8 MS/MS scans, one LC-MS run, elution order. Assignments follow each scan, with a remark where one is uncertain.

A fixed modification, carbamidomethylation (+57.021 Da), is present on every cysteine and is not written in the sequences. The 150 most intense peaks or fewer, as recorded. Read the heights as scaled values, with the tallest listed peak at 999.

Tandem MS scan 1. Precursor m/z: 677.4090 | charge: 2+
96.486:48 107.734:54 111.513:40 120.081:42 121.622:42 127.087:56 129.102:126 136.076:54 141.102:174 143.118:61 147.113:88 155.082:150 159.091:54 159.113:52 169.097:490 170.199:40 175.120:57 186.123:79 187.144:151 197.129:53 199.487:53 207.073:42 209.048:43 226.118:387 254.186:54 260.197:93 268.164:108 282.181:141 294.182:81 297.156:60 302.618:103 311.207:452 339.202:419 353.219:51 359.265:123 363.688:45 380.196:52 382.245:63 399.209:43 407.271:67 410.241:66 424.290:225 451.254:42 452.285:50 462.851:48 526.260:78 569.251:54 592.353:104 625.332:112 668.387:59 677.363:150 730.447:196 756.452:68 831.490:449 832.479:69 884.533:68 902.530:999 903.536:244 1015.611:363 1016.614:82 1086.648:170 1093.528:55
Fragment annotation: 147.11 y(1)+ +K; 260.20 y(2)+ +L; 359.27 y(3)+ +V; 730.45 y(7)+; 831.49 y(8)+ +T; 902.53 y(9)+ +A; 1015.61 y(10)+ +I; 1086.65 y(11)+ +A; 592.35 y(12)++ +P; 268.16 b(3)+ +IGP; 339.20 b(4)+ +A; 452.29 b(5)+ +I; 129.10 y(1)-H2O+; 143.12 a(2)+; 311.21 a(4)+; 424.29 a(5)+; 127.09 int(GP-CO); 141.10 int(PA-CO); 155.08 int(GP); 169.10 int(PA); 226.12 int(GPA); 282.18 int(PAI); 353.22 int(PAIA); 903.54 y(9)+ isotope; 1016.61 y(10)+ isotope
What it could be:
#1 IGPAIATGNTVVLK [very strong, 99%]
Precursor mass error: +0.5 ppm; Cleavages seen: 9 of 13; Taxon: Aspergillus brasiliensis; Precursor neutral mass: 1352.803 Da

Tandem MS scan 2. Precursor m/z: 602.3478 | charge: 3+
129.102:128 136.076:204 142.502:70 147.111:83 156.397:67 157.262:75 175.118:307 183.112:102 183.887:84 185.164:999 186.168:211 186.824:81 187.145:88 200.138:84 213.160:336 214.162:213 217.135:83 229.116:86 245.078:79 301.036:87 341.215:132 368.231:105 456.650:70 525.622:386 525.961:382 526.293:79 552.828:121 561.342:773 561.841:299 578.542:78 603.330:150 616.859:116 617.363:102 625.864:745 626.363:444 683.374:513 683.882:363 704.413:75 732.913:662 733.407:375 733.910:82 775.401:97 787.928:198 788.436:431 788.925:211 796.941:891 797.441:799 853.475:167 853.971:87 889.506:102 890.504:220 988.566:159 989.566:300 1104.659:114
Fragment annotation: 175.12 y(1)+ +R; 561.34 y(10)++; 625.86 y(11)++ +E; 683.37 y(12)++ +D; 732.91 y(13)++ +V; 796.94 y(14)++ +Q; 853.48 y(15)++ +I; 213.16 b(2)+ +VI; 341.22 b(3)+ +Q; 368.23 y(3)-NH3+; 1104.66 y(10)-NH3+; 552.83 y(10)-NH3++; 616.86 y(11)-H2O++; 787.93 y(14)-H2O++; 788.44 y(14)-NH3++; 185.16 a(2)+; 245.08 int(DE); 186.17 a(2)+ isotope; 561.84 y(10)++ isotope; 617.36 y(11)-H2O++ isotope; 626.36 y(11)++ isotope; 683.88 y(12)++ isotope; 797.44 y(14)++ isotope; 853.97 y(15)++ isotope
What it could be:
#1 VIQVDEPALREGLPLR [strong, 90%]
Precursor mass error: +0.5 ppm; Cleavages seen: 7 of 15; Taxon: Aspergillus brasiliensis; Precursor neutral mass: 1804.022 Da

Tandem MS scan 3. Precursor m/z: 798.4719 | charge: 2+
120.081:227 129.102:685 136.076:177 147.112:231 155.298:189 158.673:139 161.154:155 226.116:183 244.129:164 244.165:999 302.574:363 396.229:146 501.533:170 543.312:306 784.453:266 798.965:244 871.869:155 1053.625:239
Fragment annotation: 147.11 y(1)+ +K; 244.17 y(2)+ +P; 1053.63 y(9)+; 543.31 b(5)+; 784.45 b(7)+ +QL; 129.10 y(1)-H2O+; 244.13 int(DK)
What it could be:
#1 VSDKIQLIDNLLPK [strong, 90%]
Precursor mass error: -0.1 ppm; Cleavages seen: 4 of 13; Taxon: Aspergillus brasiliensis; Precursor neutral mass: 1594.929 Da

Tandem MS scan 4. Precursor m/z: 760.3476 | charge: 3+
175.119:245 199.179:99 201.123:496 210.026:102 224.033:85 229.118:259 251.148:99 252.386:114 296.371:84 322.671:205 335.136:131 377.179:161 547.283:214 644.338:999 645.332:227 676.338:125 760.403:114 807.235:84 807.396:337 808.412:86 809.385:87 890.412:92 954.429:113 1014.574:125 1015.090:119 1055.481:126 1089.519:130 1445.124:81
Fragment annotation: 175.12 y(1)+ +R; 377.18 y(3)+ +SD; 547.28 y(5)+ +GI; 644.34 y(6)+ +P; 322.67 y(6)++; 807.40 y(7)+ +Y; 954.43 y(8)+ +M(+15.99); 1055.48 y(9)+ +T; 229.12 b(2)+ +DL; 676.34 b(6)+; 201.12 a(2)+; 335.14 int(YGN)
What it could be:
#1 DLYGNIVM(+15.99)SGGTTM(+15.99)YPGISDR [strong, 90%]
Precursor mass error: -1.6 ppm; Cleavages seen: 9 of 20; Taxon: Aspergillus brasiliensis; Precursor neutral mass: 2278.021 Da

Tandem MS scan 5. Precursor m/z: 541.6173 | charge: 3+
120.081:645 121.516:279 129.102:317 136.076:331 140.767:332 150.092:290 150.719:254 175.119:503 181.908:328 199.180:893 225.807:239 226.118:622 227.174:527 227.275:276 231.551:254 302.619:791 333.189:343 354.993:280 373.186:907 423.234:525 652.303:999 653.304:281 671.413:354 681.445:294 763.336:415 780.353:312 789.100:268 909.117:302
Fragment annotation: 175.12 y(1)+ +R; 423.23 y(3)+ +FT; 652.30 y(6)+ +GGD; 780.35 y(7)+ +Q; 227.17 b(2)+ +II; 763.34 y(7)-NH3+; 199.18 a(2)+; 226.12 int(PQ); 373.19 int(PQF); 120.08 F immonium; 653.30 y(6)+ isotope
What it could be:
#1 IIPQFMLQGGDFTR [strong, 90%]
Precursor mass error: +0.9 ppm; Cleavages seen: 5 of 13; Taxon: Aspergillus brasiliensis; Precursor neutral mass: 1621.830 Da

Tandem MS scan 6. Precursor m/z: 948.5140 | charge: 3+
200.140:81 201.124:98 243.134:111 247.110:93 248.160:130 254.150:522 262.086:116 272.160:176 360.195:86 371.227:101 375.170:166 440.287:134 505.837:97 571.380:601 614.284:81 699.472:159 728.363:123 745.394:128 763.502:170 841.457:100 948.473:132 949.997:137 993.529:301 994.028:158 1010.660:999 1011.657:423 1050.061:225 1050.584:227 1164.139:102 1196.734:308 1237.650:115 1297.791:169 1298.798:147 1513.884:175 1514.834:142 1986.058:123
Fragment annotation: 248.16 y(2)+ +TK; 571.38 y(5)+ +PLI; 699.47 y(6)+ +K; 1010.66 y(9)+ +PTL; 505.84 y(9)++; 1196.73 y(10)+ +W; 1297.79 y(11)+ +T; 1513.88 y(13)+ +SE; 1986.06 y(18)+; 993.53 y(18)++; 1050.06 y(19)++ +L; 272.16 b(3)+ +GTI; 371.23 b(4)+ +V; 745.39 b(7)+ +M(+15.99)NL; 254.15 b(3)-H2O+; 614.28 b(6)-H2O+; 728.36 b(7)-NH3+; 841.46 b(8)-NH3+; 201.12 int(LS); 247.11 int(VM(+15.99)); 262.09 int(M(+15.99)N); 360.20 int(IVM(+15.99)); 375.17 int(M(+15.99)NL); 440.29 int(PTLK); 994.03 y(18)++ isotope; 1011.66 y(9)+ isotope; 1298.80 y(11)+ isotope
What it could be:
#1 GTIVM(+15.99)NLLSDAAQSETWPTLKPLITK [strong, 90%]
Precursor mass error: +1.8 ppm; Cleavages seen: 11 of 25; Taxon: Aspergillus brasiliensis; Precursor neutral mass: 2842.520 Da

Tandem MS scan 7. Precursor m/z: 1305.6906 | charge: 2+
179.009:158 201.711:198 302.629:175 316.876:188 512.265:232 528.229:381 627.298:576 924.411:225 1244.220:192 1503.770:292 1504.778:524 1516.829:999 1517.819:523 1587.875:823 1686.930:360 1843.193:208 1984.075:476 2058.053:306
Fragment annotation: 1516.83 y(14)+; 1587.88 y(15)+ +A; 1686.93 y(16)+ +V; 1984.08 y(19)+ +PAE; 512.27 b(5)+; 627.30 b(6)+ +D; 528.23 int(PSDLD)
What it could be:
#1 VPSDLDPAEVAPLLCAGVTVFNGIR [weak, 60%]
Precursor neutral mass: 2609.367 Da

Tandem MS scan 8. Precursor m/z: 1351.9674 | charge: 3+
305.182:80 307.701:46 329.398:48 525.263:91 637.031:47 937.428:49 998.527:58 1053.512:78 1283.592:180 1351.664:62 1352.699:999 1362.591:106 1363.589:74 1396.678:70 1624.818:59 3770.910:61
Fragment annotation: 305.18 y(3)+ +TGK; 525.26 y(5)+ +GY; 1053.51 y(10)+; 1283.59 y(12)+ +TE; 1396.68 y(13)+ +I; 1624.82 y(15)+ +DL; 1362.59 b(15)+; 1363.59 b(15)+ isotope
What it could be:
#1 YGQSAGNVGDEGGVAPDIQTAEEALDLITESIEQAGYTGK [weak, 60%]
Precursor neutral mass: 4052.880 Da

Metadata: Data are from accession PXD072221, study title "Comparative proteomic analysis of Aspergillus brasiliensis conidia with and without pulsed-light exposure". The sample comes from Aspergillus brasiliensis CBS 101740. Proteins briefly migrated in SDS-PAGE, excised as a single band, cysteines alkylated, trypsin digested; label-free LC-MS/MS on a Q Exactive HF. Sample conditions: strain: CBS 101740; material: conidia; treatment: pulsed light; dose: 1.24 J/cm2. Cleavage enzyme: trypsin. Acquisition was done on Q Exactive HF.